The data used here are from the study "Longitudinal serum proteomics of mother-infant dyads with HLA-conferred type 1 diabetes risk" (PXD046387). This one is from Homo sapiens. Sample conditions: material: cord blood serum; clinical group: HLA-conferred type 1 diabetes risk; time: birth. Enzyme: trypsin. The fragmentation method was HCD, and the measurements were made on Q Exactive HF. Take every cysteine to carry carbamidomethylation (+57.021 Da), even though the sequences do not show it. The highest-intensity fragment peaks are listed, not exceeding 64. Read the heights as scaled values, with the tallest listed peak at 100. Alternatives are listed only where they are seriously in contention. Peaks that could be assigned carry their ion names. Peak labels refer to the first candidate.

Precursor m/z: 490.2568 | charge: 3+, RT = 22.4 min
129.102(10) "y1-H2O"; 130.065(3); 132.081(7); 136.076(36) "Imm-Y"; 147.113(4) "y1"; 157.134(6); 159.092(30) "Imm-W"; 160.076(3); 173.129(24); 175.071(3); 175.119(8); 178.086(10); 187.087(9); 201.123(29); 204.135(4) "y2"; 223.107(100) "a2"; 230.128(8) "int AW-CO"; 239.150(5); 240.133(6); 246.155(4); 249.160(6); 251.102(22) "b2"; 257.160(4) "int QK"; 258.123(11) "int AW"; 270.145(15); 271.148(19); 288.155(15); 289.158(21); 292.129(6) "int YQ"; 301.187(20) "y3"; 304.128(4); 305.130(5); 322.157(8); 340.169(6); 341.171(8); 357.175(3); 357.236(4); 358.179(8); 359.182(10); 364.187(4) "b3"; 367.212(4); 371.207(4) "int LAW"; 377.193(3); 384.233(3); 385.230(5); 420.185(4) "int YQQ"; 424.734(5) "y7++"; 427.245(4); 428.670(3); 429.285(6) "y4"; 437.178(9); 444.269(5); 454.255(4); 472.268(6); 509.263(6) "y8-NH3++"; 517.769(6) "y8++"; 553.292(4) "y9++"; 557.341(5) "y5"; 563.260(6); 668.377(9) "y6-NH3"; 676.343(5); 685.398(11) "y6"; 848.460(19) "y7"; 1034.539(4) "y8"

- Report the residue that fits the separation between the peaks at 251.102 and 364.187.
  Observed 113.085, residue mass 113.084, matched to leucine or isoleucine (L/I).

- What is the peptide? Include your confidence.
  {"SYLAWYQQKPGK": "99%"}

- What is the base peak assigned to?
  What appears at m/z 223.107 is a2, namely the first 2 residues (SY), charge 1+, minus CO.

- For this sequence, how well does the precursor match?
  The m/z calculates to 490.2576, so the error is -1.7 ppm.